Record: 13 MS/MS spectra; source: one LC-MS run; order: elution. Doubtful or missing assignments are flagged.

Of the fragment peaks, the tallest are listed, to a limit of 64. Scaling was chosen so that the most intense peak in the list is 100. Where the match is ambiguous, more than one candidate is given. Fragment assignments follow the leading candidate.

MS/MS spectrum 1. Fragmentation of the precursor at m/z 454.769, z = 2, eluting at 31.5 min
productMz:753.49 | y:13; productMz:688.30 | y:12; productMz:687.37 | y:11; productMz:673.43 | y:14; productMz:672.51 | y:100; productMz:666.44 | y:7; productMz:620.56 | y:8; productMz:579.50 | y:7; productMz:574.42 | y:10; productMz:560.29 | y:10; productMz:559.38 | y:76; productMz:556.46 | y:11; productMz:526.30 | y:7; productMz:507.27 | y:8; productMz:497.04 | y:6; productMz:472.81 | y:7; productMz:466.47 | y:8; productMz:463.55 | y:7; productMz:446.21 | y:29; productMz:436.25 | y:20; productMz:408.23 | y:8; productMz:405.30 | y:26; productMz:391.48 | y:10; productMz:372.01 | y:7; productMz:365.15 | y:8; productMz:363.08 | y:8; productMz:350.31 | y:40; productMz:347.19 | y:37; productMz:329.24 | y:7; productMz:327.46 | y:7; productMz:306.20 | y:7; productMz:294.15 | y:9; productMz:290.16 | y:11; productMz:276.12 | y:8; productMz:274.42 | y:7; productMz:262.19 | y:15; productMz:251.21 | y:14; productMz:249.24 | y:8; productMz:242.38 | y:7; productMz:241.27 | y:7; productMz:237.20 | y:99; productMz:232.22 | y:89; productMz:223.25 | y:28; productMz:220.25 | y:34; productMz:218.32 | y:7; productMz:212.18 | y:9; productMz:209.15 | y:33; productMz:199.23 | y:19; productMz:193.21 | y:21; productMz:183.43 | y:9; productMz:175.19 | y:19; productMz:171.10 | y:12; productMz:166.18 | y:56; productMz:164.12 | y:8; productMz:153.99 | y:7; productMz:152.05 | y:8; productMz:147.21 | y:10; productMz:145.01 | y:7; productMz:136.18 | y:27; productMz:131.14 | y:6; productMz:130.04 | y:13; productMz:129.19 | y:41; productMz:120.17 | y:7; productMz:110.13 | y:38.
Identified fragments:
175.19 y1
232.22 y2
347.19 y3
559.38 y5
672.51 y6
405.30 y7^2
237.20 b2
350.31 b3
329.24 y3-H2O
209.15 a2
110.13 H immonium
560.29 y5 iso1
673.43 y6 iso1
Putative IDs: {"VHIIVN(deam)GR": "very strong"}
Modifications: deamidation on N6 | Backbone bonds with an ion: 6 of 7 | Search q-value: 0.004 | Order not shown by the fragments: I4-V5

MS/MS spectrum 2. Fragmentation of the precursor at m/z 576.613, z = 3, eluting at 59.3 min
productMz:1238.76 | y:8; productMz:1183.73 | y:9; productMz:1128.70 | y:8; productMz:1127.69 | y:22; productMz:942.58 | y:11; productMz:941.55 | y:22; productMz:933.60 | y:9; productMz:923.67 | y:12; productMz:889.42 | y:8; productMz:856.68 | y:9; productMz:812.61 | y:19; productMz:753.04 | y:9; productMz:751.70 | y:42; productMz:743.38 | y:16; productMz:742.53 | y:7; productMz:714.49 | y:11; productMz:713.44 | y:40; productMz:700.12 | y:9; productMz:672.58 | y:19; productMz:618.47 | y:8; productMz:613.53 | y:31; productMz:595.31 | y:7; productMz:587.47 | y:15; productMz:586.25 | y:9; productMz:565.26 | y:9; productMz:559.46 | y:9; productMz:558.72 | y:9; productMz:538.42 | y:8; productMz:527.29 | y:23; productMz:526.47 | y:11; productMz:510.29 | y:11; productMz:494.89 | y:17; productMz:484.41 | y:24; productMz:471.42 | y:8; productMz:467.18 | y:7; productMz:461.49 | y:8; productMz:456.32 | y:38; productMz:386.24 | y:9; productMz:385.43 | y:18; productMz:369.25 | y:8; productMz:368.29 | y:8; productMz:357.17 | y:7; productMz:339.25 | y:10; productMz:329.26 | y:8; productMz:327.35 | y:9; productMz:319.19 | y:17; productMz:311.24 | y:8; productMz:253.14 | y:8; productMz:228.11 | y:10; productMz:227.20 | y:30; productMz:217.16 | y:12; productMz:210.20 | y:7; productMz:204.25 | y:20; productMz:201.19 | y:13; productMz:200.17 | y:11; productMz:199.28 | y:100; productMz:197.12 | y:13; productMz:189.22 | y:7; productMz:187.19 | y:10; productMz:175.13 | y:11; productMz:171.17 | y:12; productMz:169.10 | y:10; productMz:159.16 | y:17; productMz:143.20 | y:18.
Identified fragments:
204.25 y2
319.19 y3
456.32 y4
527.29 y5
713.44 y6
812.61 y7
941.55 y8
471.42 y8^2
1127.69 y10
672.58 y12^2
751.70 y14^2
227.20 b2
385.43 b4
187.19 y2-NH3
510.29 y5-NH3
742.53 y14-H2O^2
210.20 b2-NH3
368.29 b4-NH3
199.28 a2
159.16 W immonium
714.49 y6 iso1
942.58 y8 iso1
1128.70 y10 iso1
Putative IDs: {"LIGTSEGEEVWAHN(deam)GK": "very strong"}
Modifications: deamidation on N14 | Backbone bonds with an ion: 10 of 15 | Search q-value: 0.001 | Order not shown by the fragments: G3-T4, S5-E6, G7-E8, G15-K16

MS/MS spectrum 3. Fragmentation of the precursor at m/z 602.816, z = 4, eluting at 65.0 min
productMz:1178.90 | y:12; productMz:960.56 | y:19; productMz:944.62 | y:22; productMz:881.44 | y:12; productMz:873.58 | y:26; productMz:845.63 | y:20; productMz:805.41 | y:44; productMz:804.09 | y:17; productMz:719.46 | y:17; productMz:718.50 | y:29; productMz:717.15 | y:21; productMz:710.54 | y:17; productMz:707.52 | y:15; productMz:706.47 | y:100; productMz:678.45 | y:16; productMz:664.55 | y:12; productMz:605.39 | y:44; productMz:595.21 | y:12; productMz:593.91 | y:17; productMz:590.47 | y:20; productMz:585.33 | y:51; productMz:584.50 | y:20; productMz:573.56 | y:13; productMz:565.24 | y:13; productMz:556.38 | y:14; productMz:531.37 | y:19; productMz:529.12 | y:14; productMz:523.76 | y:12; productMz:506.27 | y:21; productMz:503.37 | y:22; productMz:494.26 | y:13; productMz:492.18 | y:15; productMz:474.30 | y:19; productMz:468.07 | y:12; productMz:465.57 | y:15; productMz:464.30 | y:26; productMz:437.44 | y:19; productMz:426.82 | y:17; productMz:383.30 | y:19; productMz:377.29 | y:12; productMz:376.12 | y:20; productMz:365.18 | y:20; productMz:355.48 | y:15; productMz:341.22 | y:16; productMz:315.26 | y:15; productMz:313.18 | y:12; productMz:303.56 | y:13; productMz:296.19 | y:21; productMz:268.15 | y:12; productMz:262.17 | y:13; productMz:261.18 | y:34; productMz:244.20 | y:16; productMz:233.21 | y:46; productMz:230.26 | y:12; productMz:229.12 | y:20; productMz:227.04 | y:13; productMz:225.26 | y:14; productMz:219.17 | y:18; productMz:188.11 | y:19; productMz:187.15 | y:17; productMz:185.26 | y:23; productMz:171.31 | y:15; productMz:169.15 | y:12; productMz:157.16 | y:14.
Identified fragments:
474.30 y4
710.54 y6
804.09 y15^2
261.18 b2
376.12 b3
881.44 b8-NH3
233.21 a2
556.38 y5-NH3 or b5-H2O
Putative IDs: {"MEDPTVKPMLSPSQGVHVVVEK isolated at M+1": "weak"}

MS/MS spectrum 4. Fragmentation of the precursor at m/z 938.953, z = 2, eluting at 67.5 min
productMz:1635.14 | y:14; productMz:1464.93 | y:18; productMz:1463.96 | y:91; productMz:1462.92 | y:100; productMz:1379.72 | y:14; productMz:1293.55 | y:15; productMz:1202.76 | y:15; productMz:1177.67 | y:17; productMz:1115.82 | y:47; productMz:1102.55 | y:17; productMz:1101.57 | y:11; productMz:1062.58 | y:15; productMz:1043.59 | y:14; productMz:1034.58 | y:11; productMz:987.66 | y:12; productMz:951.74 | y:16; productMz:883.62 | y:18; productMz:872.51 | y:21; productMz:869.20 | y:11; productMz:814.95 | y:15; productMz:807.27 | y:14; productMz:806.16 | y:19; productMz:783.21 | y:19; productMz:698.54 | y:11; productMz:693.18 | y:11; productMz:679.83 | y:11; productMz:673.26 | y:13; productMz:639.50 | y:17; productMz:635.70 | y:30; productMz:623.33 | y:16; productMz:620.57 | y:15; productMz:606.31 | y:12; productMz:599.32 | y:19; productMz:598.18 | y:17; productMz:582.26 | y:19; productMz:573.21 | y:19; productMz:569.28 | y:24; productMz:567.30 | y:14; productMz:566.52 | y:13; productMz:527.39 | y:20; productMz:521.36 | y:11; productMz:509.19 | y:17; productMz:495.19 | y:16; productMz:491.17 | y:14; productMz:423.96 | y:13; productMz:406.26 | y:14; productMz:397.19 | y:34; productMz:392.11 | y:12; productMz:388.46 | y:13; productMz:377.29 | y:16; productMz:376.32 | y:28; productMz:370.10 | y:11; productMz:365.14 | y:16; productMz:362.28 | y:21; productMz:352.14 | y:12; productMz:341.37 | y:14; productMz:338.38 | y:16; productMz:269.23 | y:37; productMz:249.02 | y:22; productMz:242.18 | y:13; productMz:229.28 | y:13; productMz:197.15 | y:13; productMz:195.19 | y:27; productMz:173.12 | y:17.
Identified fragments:
376.32 y4
491.17 y5
606.31 y6
693.18 y7
1115.82 y11
1202.76 y12
1462.92 y14
1635.14 y16
397.19 b5-H2O
495.19 b6-NH3
1463.96 y14 iso1
Putative IDs: {"GGQTAPYSPLVISDN(deam)GGSR": "strong"}
Modifications: deamidation on N15 | Backbone bonds with an ion: 8 of 18 | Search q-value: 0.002 | Order not shown by the fragments: G1-Q3, T4-A5, P6-Y7, P9-I12, G16-R19

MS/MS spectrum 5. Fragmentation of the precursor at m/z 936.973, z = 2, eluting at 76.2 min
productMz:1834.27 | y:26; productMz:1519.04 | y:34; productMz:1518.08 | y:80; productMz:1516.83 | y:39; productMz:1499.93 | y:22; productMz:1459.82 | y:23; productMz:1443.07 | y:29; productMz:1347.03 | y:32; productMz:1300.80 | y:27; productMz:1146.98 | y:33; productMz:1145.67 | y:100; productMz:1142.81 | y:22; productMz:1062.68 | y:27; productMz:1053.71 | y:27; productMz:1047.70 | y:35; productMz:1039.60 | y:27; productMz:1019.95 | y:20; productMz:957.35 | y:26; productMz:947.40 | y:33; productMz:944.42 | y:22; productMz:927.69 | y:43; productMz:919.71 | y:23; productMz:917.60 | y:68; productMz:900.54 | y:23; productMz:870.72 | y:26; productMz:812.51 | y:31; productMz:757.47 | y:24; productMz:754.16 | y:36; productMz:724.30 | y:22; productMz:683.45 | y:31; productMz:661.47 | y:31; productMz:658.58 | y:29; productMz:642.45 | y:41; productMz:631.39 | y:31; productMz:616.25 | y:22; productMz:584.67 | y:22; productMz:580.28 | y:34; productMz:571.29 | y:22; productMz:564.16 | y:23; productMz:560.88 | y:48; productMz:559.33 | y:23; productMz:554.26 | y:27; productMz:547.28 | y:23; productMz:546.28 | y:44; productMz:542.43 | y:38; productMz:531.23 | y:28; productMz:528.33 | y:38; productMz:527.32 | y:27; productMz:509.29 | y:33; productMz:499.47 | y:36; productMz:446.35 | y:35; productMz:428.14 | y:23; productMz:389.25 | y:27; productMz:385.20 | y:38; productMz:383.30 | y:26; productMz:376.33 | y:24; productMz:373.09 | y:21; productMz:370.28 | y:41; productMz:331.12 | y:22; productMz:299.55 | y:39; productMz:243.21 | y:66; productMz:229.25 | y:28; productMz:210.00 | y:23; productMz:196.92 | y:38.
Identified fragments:
331.12 y3
446.35 y4
559.33 y5
917.60 y8
1145.67 y10
1459.82 y13
1516.83 y14
243.21 b3
527.32 b6
542.43 y5-NH3
900.54 y8-NH3
870.72 y16-H2O^2
509.29 b6-H2O
927.69 parent-H2O^2
Putative IDs: {"GGQIGNSLVEDDQLDLAK isolated at M+1": "very strong"}
Modifications: none | Backbone bonds with an ion: 9 of 17 | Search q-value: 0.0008 | Order not shown by the fragments: G1-Q3, S7-L8, V9-E10, D11-Q13, L16-K18

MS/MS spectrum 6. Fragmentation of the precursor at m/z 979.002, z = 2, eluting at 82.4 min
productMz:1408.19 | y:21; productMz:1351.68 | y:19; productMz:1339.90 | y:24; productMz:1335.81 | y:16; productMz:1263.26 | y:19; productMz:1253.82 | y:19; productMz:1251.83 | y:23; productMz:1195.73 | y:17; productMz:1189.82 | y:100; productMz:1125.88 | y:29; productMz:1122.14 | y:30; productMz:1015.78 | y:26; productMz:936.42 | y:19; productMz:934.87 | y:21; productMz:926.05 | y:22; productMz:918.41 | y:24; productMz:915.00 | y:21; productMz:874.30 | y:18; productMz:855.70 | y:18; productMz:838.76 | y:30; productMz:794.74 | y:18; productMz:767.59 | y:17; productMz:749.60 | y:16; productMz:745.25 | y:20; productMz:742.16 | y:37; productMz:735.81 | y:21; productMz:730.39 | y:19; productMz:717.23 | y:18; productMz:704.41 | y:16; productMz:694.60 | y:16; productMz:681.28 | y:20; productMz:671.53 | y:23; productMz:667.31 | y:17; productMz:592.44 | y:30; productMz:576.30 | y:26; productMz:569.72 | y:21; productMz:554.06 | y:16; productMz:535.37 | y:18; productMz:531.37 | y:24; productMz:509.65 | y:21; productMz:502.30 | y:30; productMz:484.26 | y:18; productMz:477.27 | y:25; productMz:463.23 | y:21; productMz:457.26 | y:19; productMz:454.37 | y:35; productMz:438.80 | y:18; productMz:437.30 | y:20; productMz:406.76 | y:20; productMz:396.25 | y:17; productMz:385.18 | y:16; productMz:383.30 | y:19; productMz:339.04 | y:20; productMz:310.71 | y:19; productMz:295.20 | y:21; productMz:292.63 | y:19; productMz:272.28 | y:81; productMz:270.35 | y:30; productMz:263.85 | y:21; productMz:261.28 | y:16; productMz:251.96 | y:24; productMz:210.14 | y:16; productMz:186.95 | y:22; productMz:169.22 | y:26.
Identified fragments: none made
Putative IDs: unidentified

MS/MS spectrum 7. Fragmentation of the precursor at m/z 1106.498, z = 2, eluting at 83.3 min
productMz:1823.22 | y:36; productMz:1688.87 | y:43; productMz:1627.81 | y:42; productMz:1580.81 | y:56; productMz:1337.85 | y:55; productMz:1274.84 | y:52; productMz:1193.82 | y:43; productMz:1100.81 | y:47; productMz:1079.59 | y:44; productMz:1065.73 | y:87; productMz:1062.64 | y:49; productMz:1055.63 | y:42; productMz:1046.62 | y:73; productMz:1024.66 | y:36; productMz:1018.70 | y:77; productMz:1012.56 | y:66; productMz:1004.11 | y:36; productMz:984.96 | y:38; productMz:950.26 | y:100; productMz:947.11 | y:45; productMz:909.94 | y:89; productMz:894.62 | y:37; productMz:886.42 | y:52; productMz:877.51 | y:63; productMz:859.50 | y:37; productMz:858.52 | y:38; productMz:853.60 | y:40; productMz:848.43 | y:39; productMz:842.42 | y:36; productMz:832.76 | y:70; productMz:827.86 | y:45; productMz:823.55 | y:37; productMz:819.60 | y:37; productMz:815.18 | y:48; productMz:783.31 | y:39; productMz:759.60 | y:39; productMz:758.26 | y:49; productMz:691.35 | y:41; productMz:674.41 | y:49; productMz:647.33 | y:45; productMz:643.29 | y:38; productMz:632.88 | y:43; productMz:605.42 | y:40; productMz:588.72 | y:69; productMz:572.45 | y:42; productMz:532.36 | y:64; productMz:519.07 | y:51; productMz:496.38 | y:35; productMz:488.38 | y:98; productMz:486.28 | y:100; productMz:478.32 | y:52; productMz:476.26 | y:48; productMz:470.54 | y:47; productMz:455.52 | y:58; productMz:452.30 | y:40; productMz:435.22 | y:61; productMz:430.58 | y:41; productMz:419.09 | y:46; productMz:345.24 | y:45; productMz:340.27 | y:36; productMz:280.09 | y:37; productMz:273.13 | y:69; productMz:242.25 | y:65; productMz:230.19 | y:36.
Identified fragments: none made
Putative IDs: unassigned

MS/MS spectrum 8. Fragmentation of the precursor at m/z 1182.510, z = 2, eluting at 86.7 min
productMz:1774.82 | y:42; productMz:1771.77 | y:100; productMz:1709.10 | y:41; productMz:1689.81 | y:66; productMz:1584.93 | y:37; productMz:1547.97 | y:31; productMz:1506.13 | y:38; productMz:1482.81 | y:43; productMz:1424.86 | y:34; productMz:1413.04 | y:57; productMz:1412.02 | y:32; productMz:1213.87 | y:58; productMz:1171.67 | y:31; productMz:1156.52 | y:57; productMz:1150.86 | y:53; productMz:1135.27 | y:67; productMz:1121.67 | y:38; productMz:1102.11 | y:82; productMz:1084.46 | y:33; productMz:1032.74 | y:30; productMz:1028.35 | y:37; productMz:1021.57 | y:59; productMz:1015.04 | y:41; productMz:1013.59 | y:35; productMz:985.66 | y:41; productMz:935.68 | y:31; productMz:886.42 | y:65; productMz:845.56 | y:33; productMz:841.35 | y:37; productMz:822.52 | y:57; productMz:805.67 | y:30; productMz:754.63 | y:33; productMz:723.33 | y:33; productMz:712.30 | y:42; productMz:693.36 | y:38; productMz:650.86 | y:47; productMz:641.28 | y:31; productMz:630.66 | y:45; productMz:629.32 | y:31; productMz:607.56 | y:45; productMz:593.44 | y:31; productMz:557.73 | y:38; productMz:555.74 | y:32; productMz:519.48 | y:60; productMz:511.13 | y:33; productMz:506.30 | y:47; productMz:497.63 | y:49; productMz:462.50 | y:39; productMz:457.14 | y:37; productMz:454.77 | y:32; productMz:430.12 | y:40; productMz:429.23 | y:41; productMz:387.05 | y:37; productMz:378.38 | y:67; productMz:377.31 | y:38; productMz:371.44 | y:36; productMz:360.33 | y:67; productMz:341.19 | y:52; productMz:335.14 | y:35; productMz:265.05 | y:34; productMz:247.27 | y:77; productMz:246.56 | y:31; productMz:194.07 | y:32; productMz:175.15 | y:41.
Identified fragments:
175.15 y1
377.31 y3
519.48 y5
822.52 y8
1084.46 y10
1171.67 y11
1771.77 y17
886.42 y17^2
378.38 b3
805.67 y8-NH3
247.27 b2-H2O
Putative IDs: {"YTLVDPQGNFGSM(ox)DGDMAAAMR isolated at M+1": "moderate", "YTLVDPQGNFGSMDGDM(ox)AAAMR isolated at M+1": "very weak"}
The fragments leave the site open.

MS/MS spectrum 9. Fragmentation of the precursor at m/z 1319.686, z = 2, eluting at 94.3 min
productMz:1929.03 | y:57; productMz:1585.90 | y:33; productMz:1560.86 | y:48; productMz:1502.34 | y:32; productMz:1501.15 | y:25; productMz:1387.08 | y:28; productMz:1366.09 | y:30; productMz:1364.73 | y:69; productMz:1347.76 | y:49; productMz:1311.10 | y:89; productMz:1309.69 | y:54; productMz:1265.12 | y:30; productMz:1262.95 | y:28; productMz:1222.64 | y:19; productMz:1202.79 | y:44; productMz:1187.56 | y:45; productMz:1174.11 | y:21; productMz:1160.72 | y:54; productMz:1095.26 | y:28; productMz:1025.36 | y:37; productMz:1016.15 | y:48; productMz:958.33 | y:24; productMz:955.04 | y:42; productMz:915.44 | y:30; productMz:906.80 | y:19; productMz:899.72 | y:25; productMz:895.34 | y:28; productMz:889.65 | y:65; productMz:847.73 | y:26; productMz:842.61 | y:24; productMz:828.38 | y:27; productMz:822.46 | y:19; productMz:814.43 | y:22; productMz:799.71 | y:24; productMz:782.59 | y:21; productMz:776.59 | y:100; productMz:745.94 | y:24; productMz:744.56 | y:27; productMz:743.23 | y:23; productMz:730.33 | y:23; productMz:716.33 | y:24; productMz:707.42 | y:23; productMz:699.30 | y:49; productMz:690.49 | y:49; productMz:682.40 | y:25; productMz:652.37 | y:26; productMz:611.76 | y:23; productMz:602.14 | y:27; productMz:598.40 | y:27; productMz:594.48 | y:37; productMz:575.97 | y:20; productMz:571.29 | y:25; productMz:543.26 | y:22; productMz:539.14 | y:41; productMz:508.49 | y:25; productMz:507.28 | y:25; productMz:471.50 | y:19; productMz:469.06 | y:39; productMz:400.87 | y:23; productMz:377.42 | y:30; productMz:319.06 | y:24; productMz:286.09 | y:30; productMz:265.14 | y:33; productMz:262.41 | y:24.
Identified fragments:
507.28 y5
776.59 y8
889.65 y9
1160.72 y12
1387.08 y14
1364.73 b14
594.48 b7-H2O
799.71 a9
1309.69 parent-H2O^2
Putative IDs: {"VAVADVGTNSSHLLIAEALPGDAGGFR isolated at M+1": "weak"}

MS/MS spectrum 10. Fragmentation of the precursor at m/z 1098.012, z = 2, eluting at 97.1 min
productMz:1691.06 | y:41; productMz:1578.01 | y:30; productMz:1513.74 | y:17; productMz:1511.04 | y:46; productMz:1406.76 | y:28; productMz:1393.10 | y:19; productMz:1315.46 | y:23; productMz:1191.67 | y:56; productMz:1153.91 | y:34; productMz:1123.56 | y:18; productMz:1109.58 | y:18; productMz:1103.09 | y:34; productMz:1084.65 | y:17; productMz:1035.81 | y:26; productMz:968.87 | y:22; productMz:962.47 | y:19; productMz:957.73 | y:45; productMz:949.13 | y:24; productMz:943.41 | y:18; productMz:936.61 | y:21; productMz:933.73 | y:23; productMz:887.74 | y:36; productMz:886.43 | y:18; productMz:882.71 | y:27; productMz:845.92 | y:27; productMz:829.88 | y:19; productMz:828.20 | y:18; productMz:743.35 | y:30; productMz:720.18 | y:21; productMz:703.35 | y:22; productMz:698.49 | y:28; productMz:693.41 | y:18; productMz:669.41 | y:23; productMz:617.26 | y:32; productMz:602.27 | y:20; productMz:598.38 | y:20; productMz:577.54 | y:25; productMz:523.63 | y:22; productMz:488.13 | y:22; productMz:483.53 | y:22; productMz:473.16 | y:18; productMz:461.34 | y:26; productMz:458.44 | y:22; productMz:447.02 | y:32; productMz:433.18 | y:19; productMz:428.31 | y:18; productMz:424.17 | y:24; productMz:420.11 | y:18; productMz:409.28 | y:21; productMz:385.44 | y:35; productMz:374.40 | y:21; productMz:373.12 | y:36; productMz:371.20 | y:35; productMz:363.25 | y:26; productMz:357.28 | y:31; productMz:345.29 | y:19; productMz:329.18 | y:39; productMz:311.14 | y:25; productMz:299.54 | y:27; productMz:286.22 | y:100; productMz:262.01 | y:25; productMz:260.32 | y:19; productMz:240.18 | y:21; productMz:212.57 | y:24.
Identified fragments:
602.27 y6
957.73 y9
703.35 y13^2
1578.01 y15
1691.06 y16
845.92 y16^2
286.22 b2
357.28 b3
617.26 b5
329.18 a3
Putative IDs: {"VWAFLGDGEM(ox)DEPESVGAIR isolated at M+1": "moderate"}

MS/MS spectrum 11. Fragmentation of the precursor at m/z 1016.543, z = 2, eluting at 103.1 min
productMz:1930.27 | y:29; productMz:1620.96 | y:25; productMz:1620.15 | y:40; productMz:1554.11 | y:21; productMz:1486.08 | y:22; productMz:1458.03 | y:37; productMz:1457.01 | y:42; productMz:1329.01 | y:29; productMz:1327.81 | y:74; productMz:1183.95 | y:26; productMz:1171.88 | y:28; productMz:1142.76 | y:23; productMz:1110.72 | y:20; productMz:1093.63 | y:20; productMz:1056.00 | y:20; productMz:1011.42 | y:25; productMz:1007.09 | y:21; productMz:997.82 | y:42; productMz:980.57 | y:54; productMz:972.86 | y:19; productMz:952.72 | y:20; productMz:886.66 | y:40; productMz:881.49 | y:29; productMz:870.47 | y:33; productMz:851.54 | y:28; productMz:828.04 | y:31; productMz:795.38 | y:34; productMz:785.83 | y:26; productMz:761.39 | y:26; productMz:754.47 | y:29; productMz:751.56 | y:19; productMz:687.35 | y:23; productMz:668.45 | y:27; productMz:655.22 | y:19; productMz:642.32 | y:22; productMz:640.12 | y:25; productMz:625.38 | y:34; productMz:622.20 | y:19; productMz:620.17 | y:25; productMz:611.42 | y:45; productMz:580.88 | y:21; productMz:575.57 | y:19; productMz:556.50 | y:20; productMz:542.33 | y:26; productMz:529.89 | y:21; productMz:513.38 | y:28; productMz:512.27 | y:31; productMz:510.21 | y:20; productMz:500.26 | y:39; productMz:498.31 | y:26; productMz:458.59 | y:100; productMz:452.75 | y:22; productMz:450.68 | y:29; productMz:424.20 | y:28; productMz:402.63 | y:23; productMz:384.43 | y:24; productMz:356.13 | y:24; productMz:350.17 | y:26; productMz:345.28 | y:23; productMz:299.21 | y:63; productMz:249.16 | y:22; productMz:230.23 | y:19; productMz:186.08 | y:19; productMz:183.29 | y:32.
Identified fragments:
345.28 y3
458.59 y4
500.26 y9^2
1056.00 y10
1327.81 y13
1457.01 y14
1620.15 y15
299.21 b3
575.57 b5
761.39 b7
556.50 y5-NH3
687.35 b6-NH3
384.43 a4
1007.09 parent-H2O^2
1329.01 y13 iso1
1458.03 y14 iso1
1620.96 y15 iso1
Putative IDs: {"IGQIYEGTNGIQALDLLGR isolated at M+1": "weak", "IGQIYEGTN(deam)GIQALDLLGR": "very weak", "IGQIYEGTNGIQ(deam)ALDLLGR": "very weak"}

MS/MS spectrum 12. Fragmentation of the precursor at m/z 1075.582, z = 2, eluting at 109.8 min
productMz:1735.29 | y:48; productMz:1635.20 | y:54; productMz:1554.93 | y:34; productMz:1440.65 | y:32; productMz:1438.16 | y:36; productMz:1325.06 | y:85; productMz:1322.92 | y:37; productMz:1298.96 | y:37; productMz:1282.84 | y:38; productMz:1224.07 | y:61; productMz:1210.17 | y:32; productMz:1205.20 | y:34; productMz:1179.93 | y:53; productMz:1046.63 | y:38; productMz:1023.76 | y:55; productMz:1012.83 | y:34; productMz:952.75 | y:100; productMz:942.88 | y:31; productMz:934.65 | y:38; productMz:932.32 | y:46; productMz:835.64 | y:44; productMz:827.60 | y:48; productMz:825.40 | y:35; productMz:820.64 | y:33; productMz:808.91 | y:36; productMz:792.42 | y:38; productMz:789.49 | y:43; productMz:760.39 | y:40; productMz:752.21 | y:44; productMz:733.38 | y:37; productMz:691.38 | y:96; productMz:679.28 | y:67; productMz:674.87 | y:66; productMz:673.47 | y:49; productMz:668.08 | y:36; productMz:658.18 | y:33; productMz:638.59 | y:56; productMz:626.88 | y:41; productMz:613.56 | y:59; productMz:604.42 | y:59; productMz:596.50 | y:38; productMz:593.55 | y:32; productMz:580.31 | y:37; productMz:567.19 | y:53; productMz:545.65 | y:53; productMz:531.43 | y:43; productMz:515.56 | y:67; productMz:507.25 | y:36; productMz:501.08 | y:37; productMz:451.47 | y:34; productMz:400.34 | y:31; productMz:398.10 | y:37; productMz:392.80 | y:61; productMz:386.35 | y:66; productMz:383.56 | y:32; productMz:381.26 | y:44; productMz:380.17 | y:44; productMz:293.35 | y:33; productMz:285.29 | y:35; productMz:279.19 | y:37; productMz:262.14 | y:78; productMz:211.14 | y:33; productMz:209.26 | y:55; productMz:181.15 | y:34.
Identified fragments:
386.35 y4
952.75 y10
1023.76 y11
1224.07 y13
1325.06 y14
1635.20 y16
515.56 b5
Putative IDs: {"DVSNVYFTSLAPSLAVVPAAK isolated at M+1": "weak"}

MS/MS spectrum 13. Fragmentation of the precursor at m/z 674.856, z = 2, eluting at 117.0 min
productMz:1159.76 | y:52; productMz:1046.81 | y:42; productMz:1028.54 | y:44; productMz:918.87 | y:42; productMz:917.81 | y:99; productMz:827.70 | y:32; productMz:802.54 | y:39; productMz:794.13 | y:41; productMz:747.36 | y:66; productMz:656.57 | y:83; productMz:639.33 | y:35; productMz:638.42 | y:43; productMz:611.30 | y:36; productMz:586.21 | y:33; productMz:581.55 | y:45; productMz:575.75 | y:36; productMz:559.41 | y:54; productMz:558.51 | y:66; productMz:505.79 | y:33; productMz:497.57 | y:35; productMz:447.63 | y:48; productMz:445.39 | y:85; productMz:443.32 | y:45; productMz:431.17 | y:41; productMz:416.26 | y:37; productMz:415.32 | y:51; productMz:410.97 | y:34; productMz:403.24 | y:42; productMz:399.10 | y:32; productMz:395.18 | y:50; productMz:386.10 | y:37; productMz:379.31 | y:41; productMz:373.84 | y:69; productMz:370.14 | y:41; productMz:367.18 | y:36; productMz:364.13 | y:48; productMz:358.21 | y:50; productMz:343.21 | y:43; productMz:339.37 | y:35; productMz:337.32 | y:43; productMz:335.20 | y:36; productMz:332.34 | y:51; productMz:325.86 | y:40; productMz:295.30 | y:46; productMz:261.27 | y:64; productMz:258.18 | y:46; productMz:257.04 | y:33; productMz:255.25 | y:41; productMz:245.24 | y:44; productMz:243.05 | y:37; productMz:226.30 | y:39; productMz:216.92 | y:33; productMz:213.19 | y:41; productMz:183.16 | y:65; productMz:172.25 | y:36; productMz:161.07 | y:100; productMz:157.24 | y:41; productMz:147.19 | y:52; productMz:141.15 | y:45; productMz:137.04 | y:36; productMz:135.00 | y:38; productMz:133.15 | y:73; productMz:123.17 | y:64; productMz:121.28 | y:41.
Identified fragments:
147.19 y1
261.27 y2
332.34 y3
445.39 y4
558.51 y5
802.54 y7
1046.81 y9
1159.76 y10
431.17 b4
Putative IDs: {"GMIEDLMLLANK isolated at M+1": "very strong"}
Modifications: none | Backbone bonds with an ion: 9 of 11 | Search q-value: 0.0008 | Order not shown by the fragments: G1-M2, L6-M7

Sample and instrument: Taxonomy: Deinococcus radiodurans R1 = ATCC 13939 = DSM 20539. Experimental condition: strain: R1 (ATCC 13939); material: whole-cell lysate; genotype: wild type; treatment: 8-oxoG-modified RNA bait; medium: TGY; time: harvested at OD600 0.8; extract: RNA affinity pull-down eluate. The protein sample was treated with trypsin for digestion. Fragmentation by HCD. Fragment m/z values are accurate only to about 0.5.